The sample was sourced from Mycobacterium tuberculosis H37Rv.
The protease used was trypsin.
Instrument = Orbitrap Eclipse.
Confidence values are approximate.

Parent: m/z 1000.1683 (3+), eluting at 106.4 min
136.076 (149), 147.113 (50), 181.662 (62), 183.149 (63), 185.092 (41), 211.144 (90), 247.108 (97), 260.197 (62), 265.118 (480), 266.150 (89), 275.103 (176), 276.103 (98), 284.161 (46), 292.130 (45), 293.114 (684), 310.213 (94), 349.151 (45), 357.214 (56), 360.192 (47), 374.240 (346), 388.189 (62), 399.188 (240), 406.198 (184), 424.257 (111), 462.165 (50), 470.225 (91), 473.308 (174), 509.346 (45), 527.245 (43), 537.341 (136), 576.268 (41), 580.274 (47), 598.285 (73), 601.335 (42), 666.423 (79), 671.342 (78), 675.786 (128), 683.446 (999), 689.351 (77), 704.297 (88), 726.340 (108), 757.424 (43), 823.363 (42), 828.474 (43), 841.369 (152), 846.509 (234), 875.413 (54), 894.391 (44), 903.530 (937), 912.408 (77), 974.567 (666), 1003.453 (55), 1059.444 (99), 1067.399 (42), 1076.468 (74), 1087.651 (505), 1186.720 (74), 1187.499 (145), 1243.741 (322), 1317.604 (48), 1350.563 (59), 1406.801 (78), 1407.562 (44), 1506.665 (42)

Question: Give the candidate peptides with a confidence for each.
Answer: EYIPSVDAGAQDAM(ox)QYGVLAGYPLVNLK (0.99)

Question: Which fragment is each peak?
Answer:
y1 +K	147.11
y2 +L	260.20
y3 +N	374.24
y4 +V	473.31
y6 +PL	683.45
y7 +Y	846.51
y8 +G	903.53
y9 +A	974.57
y10 +L	1087.65
y11 +V	1186.72
y12 +G	1243.74
y13 +Y	1406.80
b2 +EY	293.11
b3 +I	406.20
b6 +PSV	689.35
b8 +DA	875.41
b13	1317.60
y3-NH3	357.21
y6-NH3	666.42
b2-H2O	275.10
b3-H2O	388.19
b6-H2O	671.34
a2	265.12
IP-CO internal	183.15
PS internal	185.09
IP internal	211.14
PSV-H2O internal	266.15
M(ox)Q internal	276.10
PSV internal	284.16
QY internal	292.13
PLV internal	310.21
QYG internal	349.15
PSVD internal	399.19
PLVN internal	424.26
QDAM(ox) internal	462.17
PSVDA internal	470.23
PSVDAG internal	527.25
PLVNL internal	537.34
immonium Y	136.08